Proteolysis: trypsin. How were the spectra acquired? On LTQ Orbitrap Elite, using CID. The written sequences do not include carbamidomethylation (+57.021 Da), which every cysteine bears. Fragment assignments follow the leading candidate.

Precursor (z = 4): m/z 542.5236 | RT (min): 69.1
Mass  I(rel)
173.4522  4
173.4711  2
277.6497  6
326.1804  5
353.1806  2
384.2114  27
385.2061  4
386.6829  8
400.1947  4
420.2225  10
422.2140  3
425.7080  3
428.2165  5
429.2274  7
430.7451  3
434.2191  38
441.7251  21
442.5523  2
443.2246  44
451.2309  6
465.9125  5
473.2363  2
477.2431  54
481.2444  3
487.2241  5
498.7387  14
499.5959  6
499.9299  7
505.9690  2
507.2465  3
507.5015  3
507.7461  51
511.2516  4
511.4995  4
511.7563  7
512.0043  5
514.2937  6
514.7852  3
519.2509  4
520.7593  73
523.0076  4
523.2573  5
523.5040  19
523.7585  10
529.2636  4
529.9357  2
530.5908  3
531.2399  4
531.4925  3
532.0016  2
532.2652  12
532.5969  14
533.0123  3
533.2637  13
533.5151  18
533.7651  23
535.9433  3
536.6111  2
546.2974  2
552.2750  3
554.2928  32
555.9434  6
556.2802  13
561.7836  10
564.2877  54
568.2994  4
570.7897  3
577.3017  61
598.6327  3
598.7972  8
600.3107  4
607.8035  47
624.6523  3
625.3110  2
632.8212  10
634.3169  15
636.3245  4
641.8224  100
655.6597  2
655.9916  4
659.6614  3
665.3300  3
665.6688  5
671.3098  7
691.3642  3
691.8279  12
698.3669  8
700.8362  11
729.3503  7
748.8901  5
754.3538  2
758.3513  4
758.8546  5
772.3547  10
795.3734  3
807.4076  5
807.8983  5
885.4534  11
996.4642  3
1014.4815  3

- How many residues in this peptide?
  A total of 20 residues.

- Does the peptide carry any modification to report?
  No, nothing to report.

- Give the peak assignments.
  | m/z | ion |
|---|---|
| 554.2928 | y5 |
| 277.6497 | y5++ |
| 384.2114 | y7++ |
| 441.7251 | y8++ |
| 477.2431 | y9++ |
| 520.7593 | y10++ |
| 577.3017 | y11++ |
| 385.2061 | y11+++ |
| 641.8224 | y12++ |
| 428.2165 | y12+++ |
| 698.3669 | y13++ |
| 465.9125 | y13+++ |
| 748.8901 | y14++ |
| 499.5959 | y14+++ |
| 671.3098 | b6 |
| 772.3547 | b7 |
| 386.6829 | b7++ |
| 443.2246 | b8++ |
| 1014.4815 | b9 |
| 507.7461 | b9++ |
| 564.2877 | b10++ |
| 607.8035 | b11++ |
| 700.8362 | b13++ |
| 729.3503 | b14++ |
| 511.7563 | y10-H2O++ |
| 568.2994 | y11-H2O++ |
| 632.8212 | y12-H2O++ |
| 754.3538 | b7-H2O |
| 434.2191 | b8-H2O++ |
| 498.7387 | b9-H2O++ |
| 598.7972 | b11-H2O++ |
| 634.3169 | b12-H2O++ |
| 691.8279 | b13-H2O++ |
| 400.1947 | int(ADGR) |
| 499.9299 | y14+++ isotope |

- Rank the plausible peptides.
  RQEGAETLELSADGRPVTTH
Probability correct: 98%
Alternatives: none